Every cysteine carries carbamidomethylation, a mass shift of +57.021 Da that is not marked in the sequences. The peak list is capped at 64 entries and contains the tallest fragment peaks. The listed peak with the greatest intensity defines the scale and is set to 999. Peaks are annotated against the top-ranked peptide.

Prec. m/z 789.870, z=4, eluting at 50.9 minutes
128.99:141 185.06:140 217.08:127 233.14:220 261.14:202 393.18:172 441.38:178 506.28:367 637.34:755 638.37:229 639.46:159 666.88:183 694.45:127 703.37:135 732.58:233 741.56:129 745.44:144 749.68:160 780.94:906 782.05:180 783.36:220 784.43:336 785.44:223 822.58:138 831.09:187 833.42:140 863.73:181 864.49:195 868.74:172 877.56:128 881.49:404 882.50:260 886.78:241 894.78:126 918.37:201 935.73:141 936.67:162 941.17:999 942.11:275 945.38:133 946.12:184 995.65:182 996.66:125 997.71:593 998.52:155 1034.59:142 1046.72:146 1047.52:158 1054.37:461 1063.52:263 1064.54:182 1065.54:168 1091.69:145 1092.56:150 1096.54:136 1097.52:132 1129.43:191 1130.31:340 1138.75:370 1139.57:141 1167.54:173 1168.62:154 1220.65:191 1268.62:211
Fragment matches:
637.34  y5
881.49  y7
1138.75  b21++
506.28  y4
784.43  y6
882.50  y7 13C
638.37  y5 13C
1268.62  y11
918.37  b8-H2O
831.09  y15++
995.65  b18++ or y8
441.38  y7++
1167.54  y10
393.18  y3
1046.72  y19++
1096.54  y9
703.37  y12++
945.38  b17++ or y17++
Sequence: EEDDGKFDETTTQGVVHTATNPFMLAFR (99%)
Mods: none; Formula: C137H206N36O48S; Calculated mass: 3155.4506 Da; Share of listed intensity explained: 31%; Backbone bonds with an ion: 11 of 27; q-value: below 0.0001; Residues the ladder does not order: E1-E9, T10-Q13, G14-V16, T20-N21, A26-R28

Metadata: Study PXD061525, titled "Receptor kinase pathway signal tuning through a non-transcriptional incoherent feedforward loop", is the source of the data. Sample species: Arabidopsis thaliana. The study asks how CLE45 peptide signalling through the receptor kinase BAM3 regulates its downstream effector MAKR5 in Arabidopsis vascular development. MAKR5-GFP was immunoprecipitated from wild-type or bam3-2 backgrounds after mock or CLE45 treatment in three experiments (roots, seedlings, VISUAL-assay cotyledons). Interactors and MAKR5 phosphorylation were analysed by LC-MS/MS. Sample conditions: treatment: CLE45 peptide; material: roots; dose: 20 nM; time: 3 h treatment; extract: anti-GFP immunoprecipitate, gel lane 15-250 kDa. Digestion was done with trypsin. These spectra were measured on Orbitrap Fusion. Low-resolution MS/MS; allow 0.5 m/z on fragment masses.